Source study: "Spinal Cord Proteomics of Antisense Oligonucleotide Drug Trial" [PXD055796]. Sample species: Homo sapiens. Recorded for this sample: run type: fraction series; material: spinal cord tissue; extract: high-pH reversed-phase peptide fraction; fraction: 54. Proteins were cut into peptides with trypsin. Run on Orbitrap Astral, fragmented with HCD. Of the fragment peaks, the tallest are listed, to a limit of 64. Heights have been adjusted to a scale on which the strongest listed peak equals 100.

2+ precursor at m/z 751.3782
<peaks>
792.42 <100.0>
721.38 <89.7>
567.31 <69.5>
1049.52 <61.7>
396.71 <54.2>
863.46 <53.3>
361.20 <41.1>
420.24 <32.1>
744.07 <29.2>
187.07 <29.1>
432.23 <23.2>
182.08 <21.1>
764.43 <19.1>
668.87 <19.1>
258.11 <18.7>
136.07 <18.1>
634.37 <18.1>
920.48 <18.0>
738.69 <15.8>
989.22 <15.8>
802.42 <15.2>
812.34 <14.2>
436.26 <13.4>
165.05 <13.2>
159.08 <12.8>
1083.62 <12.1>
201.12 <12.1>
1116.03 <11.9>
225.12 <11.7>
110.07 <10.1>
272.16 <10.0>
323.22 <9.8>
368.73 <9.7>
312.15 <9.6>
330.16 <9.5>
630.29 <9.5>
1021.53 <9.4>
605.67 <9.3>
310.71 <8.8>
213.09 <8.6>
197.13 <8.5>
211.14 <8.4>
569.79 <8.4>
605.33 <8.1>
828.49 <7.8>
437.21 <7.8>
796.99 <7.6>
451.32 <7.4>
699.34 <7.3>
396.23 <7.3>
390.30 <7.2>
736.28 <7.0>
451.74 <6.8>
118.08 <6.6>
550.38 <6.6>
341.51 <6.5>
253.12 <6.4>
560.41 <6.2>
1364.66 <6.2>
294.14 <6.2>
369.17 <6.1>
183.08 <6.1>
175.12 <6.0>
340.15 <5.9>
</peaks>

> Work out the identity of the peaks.
182.08 = y1 +Y; 253.12 = y2 +A; 420.24 = b1 +(tmtpro)-D; 567.31 = b2 +F; 721.38 = b4 +PG; 792.42 = b5 +A; 863.46 = b6 +A; 920.48 = b7 +G; 1049.52 = b8 +E; 764.43 = a5; 1021.53 = a8; 159.08 = int SA; 187.07 = int GE; 201.12 = int IS; 258.11 = int AGE; 272.16 = int ISA; 312.15 = int EIS-H2O; 330.16 = int EIS; 136.07 = Y immonium

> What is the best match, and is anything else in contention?
(tmtpro)-DFPGAAGEISAY
Confidence in the match: 99%